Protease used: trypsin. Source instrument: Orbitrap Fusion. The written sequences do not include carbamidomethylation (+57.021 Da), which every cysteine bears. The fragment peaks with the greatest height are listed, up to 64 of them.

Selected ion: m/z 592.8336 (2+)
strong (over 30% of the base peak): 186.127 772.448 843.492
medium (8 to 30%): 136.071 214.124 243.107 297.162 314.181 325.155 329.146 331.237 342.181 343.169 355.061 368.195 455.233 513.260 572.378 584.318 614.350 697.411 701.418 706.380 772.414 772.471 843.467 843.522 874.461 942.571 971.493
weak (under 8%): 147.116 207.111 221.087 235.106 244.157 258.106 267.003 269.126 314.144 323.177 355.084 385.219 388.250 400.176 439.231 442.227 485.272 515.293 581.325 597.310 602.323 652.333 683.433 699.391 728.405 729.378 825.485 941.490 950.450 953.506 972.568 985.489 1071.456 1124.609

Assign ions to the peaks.
243.107	b3
258.106	internal-AEG
314.181	a4
325.155	b4-NH3
329.146	internal-AAEG
331.237	y3
342.181	b4
572.378	y6
584.318	parent-NH3^2+
701.418	y7
772.448	y8
825.485	y9-H2O
843.492	y9
942.571	y10

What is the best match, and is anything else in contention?
* AGNVAAEGAIALK [high, 99%]

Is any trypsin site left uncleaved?
No missed cleavages.

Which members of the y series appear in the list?
y3, y6, y7, y8, y9 and y10.